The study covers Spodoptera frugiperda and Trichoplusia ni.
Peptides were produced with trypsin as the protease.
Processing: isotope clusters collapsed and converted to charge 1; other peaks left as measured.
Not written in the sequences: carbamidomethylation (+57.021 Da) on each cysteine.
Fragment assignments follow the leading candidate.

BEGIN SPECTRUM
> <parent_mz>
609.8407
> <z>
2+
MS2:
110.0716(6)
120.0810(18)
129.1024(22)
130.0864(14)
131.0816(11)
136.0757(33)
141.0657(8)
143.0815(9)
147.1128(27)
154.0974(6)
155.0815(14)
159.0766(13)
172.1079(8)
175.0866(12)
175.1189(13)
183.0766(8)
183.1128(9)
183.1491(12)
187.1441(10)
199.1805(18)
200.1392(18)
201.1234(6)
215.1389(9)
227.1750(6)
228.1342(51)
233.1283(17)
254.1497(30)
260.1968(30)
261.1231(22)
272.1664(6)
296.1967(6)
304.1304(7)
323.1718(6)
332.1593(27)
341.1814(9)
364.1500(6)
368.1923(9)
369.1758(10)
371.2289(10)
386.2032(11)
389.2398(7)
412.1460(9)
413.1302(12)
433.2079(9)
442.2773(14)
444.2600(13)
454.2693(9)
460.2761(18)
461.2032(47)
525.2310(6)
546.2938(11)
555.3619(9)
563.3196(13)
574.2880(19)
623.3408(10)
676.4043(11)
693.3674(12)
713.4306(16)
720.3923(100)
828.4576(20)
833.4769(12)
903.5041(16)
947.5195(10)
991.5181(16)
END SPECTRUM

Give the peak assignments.
147.1128 y1 +K, 260.1968 y2 +L, 389.2398 y3 +E, 460.2761 y4 +A, 623.3408 y5 +Y, 720.3923 y6 +P, 833.4769 y7 +I, 947.5195 y8 +N, 159.0766 b2 +GT, 386.2032 b4 +LN, 129.1024 y1-H2O, 130.0864 y1-NH3, 371.2289 y3-H2O, 141.0657 b2-H2O, 254.1497 b3-H2O, 368.1923 b4-H2O, 369.1758 b4-NH3, 131.0816 a2, 332.1593 internal PYA, 364.1500 internal YAE, 461.2032 internal PYAE, 574.2880 internal PYAEL, 136.0757 imm(Y)

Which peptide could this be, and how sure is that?
GTLNIPYAELK
Chance of being right: 99%

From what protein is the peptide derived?
SFRICE_002000 (SFRICE_002000, A0A2H1W2A2, Spodoptera frugiperda), residues 59 to 69 (not unique: other genes encoding it, 1).

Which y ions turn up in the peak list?
y1, y2, y3, y4, y5, y6, y7 and y8.

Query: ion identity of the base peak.
Peak m/z 720.3923 -> y6: the last 6 residues (PYAELK), charge 1+.

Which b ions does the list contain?
b2 and b4.